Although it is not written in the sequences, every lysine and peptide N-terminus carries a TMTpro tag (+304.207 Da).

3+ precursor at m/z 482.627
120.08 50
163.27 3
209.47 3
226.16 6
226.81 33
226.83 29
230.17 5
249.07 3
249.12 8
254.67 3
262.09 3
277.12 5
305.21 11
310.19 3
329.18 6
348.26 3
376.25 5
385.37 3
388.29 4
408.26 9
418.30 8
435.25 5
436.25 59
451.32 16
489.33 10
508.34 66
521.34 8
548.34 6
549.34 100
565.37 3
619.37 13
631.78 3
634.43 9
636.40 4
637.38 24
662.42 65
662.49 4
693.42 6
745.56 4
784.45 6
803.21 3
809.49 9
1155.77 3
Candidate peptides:
  MLIFEGK: 99%
Calculated monoisotopic mass: 1444.8609 Da | Bond coverage: 6 of 6
Peak labels:
120.08	F immonium
226.16	y1 2+
249.12	int. FE-CO
254.67	y2 2+
277.12	int. FE
305.21	tag ion
310.19	y3-H2O 2+
408.26	a1
436.25	b1
451.32	y1
508.34	y2
521.34	a2
549.34	b2
619.37	y3-H2O
634.43	a3
637.38	y3
662.42	b3
784.45	y4
809.49	b4

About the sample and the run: Enzymatic digestion was performed using trypsin. The instrument was Orbitrap Fusion Lumos.